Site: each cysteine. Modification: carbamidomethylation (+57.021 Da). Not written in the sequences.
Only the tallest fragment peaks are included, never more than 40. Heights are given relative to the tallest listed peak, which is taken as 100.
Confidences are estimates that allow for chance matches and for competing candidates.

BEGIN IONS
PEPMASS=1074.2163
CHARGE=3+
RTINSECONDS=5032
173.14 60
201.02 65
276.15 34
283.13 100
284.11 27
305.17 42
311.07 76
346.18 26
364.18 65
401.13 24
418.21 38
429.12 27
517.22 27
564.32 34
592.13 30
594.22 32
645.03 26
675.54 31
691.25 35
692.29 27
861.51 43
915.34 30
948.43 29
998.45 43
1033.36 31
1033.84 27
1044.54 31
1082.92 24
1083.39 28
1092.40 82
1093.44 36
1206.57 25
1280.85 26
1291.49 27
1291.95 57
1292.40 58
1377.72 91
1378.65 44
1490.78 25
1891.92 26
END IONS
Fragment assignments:
y3 +TGK 305.17
y4 +L 418.21
y5 +V 517.22
y10 915.34
y11 +E 1044.54
y13 +HV 1280.85
y14 +P 1377.72
y15 +L 1490.78
y19 1891.92
y25^2 1291.95
y25^3 861.51
b2 +SI 201.02
b3 +Y 364.18
b3-18 346.18
a2 173.14
y4-17 or y9^2 401.13
y14 13C 1378.65
Assignment: SIYFQPPSFYVSAQDLPHVENGGVAVLTGK (very likely, 90%)
Elemental formula: C149H222N36O44 | Mass error: +0.9 ppm | Matched intensity: 45% | Order not shown by the fragments: S1-I2, F4-Q5, P6-V11, S12-D15, H18-V19, N21-A25, T28-K30

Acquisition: Digestion was done with trypsin. Peptides were fragmented with HCD. Fragments were measured at unit resolution, so match them within 0.5 m/z.